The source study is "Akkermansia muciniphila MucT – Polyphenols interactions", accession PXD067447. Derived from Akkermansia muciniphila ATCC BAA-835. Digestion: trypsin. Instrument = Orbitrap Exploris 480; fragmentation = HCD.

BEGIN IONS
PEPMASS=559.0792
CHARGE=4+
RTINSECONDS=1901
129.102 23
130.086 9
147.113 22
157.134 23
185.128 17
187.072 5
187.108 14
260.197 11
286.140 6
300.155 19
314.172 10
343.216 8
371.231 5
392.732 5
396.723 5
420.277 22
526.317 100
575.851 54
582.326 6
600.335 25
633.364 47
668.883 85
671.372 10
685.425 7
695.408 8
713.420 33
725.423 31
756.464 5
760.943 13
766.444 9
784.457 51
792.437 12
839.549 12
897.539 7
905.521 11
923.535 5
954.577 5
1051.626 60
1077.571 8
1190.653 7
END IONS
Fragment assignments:
526.317 → y9 2+
668.883 → y12 2+
1051.626 → y9
575.851 → y10 2+
784.457 → b8
633.364 → y11 2+
713.420 → b7
725.423 → y13 2+
600.335 → b6
129.102 → y1-H2O
157.134 → LA-CO internal
147.113 → y1
420.277 → y7 2+
300.155 → LAD internal
185.128 → LA internal
760.943 → y14 2+
839.549 → y7
260.197 → y2
130.086 → y1-NH3
766.444 → b8-H2O
695.408 → b7-H2O
897.539 → b9
685.425 → a7
286.140 → ADV internal
582.326 → b6-H2O
392.732 → b8 2+
187.072 → AD internal
756.464 → a8
954.577 → y8
Suggested sequence: AKETLGLALADVPDNRPVLLK
Certainty: almost certain
Molecular formula: C100H173N27O30; Mass error: +1.6 ppm; Bonds covered: 11 of 20; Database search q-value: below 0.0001; Source protein: PpiC-type peptidyl-prolyl cis-trans isomerase (Amuc_0167, B2ULW7); Position in protein: 273-293; Measured neutral mass: 2232.288 Da; Residues the ladder does not order: A1-G6, N15-L19